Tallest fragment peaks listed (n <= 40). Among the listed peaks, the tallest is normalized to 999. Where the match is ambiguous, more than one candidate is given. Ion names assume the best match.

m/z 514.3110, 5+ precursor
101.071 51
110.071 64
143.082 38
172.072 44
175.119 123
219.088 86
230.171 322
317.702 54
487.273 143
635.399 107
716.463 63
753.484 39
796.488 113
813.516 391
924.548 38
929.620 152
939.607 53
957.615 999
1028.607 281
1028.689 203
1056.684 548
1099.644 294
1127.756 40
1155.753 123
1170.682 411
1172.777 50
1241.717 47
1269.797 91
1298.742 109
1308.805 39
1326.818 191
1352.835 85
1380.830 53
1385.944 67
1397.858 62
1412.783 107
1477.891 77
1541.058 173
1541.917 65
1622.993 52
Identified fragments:
ion	m/z
y1+	175.12
y4+	716.46
y5+	813.52
y7+	1028.61
y8+	1099.64
y9+	1170.68
y10+	1241.72
y11+	1298.74
y12+	1412.78
b3+	487.27
b5+	957.62
b6+	1056.68
b7+	1155.75
b8+	1269.80
b8++	635.40
b9+	1326.82
b10+	1397.86
y5-NH3+	796.49
y6-NH3+	924.55
b5-H2O+	939.61
b9-H2O+	1308.81
b10-NH3+	1380.83
a5+	929.62
a6+	1028.69
a7+	1127.76
int AA	143.08
int NG	172.07
immonium Q	101.07
tag ion	230.17
Proposed peptide: (+229.16)-AGELK(+229.16)VVNGAAASQPPSK(+229.16)R
Confidence: 0.99
Source protein: Splicing factor 3B subunit 1 (SF3B1, O75533)
Protein positions: 178-196
Taxon: Homo sapiens
Order taken from the database: A1-E3, L4-K5, S13-Q14, P16-K18

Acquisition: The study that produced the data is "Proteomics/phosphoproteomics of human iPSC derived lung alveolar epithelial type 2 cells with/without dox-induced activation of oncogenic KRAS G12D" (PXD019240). The specimen is from Homo sapiens. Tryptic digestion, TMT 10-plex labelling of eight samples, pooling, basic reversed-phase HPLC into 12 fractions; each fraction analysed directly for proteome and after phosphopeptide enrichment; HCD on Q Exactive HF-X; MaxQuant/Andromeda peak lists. Conditions of this sample: strain: iPSC line with NKX2-1 GFP and SFTPC tdTomato reporters; material: iPSC-derived alveolar epithelial type 2 cells; genotype: doxycycline-inducible KRAS G12D in AAVS1; extract: whole proteome; tmt mix: doxycycline vs vehicle. Digestion of the proteins employed trypsin. Run on Q Exactive HF-X. Processing: isotope clusters collapsed and converted to charge 1; other peaks left as measured.